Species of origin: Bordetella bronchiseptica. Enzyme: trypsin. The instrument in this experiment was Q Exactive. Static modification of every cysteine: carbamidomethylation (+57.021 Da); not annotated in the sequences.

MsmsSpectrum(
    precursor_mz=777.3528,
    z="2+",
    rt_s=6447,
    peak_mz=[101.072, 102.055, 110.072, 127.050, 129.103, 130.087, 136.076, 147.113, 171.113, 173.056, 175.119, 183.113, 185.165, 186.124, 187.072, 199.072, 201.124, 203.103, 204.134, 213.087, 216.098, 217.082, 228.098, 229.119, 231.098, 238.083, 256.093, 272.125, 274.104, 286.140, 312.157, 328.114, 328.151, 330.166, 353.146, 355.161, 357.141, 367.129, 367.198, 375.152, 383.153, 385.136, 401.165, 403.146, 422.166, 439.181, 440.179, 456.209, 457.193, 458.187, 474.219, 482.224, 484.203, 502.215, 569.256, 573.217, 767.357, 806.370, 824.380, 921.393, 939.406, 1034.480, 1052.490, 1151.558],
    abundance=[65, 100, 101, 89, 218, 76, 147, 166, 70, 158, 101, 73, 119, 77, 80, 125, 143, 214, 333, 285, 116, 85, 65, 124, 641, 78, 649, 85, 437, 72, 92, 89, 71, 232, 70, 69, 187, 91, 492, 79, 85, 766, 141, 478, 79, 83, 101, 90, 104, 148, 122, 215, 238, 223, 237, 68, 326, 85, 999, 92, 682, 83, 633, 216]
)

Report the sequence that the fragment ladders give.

The neutral mass calculated from the precursor m/z 777.3528 and charge 2+ is 1552.691 Da.

y series, C-terminal end first, starting from the mass of water plus a proton (19.018):
y1 147.113: +128.095 = K
y2 204.134: +57.021 = G
y3 367.198: +163.064 = Y
y4 482.224: +115.026 = D
y5 569.256: +87.032 = S
y7 767.357: +198.101 = a gap that could be P + T
y8 824.380: +57.023 = G
y9 939.406: +115.026 = D
y10 1052.490: +113.084 = L/I
y11 1151.558: +99.068 = V
Spacing between the final y ion and MH+: 402.14 = an unassigned stretch

Reading from the N-terminal end, the b series starts at a proton (1.007):
b2 173.056: +172.049 = a gap that could be D + G
b3 274.104: +101.048 = T
b4 403.146: +129.042 = E
b5 502.215: +99.069 = V

So far the sequence reads {172.049}TEVLDG{198.101}SDYGK, with masses in place of the unread parts. I and L are not distinguished.

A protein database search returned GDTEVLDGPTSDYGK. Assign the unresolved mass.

172.049 = GD (calculated 172.048)
198.101 = PT (calculated 198.100)
Its calculated mass is 1552.689 Da, and the precursor gives 1552.691.

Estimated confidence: 99%
Identified fragments:
102.055 imm E
129.103 y1-H2O
130.087 y1-NH3
136.076 imm Y
147.113 y1
173.056 b2
186.124 y2-H2O
199.072 internal DT-H2O
201.124 internal EV-CO
203.103 internal TE-CO
204.134 y2
213.087 internal TE-H2O
217.082 internal DT
229.119 internal EV
231.098 internal TE
256.093 b3-H2O
274.104 b3
286.140 internal LDG
312.157 internal TEV-H2O
330.166 internal TEV
367.198 y3
375.152 a4
385.136 b4-H2O
401.165 internal PTSD
403.146 b4
474.219 a5
482.224 y4
484.203 b5-H2O
502.215 b5
569.256 y5
767.357 y7
806.370 y8-H2O
824.380 y8
921.393 y9-H2O
939.406 y9
1034.480 y10-H2O
1052.490 y10
1151.558 y11